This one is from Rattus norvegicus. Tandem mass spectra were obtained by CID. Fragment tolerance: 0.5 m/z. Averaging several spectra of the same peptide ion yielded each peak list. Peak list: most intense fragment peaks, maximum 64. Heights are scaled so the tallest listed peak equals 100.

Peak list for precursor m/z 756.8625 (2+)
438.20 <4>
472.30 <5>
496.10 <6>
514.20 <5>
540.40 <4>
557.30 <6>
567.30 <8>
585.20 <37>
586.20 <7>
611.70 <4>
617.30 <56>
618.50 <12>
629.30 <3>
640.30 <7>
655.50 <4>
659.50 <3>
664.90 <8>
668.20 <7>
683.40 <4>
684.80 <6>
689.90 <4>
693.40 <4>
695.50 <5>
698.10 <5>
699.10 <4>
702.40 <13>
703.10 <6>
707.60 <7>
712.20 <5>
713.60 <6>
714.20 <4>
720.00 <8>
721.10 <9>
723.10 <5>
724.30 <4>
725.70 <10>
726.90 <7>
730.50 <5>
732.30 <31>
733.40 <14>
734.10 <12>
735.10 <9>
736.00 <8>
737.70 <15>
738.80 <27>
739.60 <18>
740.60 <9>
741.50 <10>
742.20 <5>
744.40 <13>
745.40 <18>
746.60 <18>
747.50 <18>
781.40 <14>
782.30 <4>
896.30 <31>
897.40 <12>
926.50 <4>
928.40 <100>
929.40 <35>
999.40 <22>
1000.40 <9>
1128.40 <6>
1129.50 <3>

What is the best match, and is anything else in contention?
AIAEEAPVDPGNDSK [0.99]

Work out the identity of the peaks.
617.30 -> y6, 732.30 -> y7, 928.40 -> y9, 999.40 -> y10, 1128.40 -> y11, 629.30 -> y12++, 664.90 -> y13++, 514.20 -> b5, 585.20 -> b6, 781.40 -> b8, 896.30 -> b9, 714.20 -> y7-H2O, 567.30 -> b6-H2O, 557.30 -> a6, 586.20 -> b6 iso1, 733.40 -> y7 iso1, 782.30 -> b8 iso1, 897.40 -> b9 iso1, 929.40 -> y9 iso1, 1000.40 -> y10 iso1, 1129.50 -> y11 iso1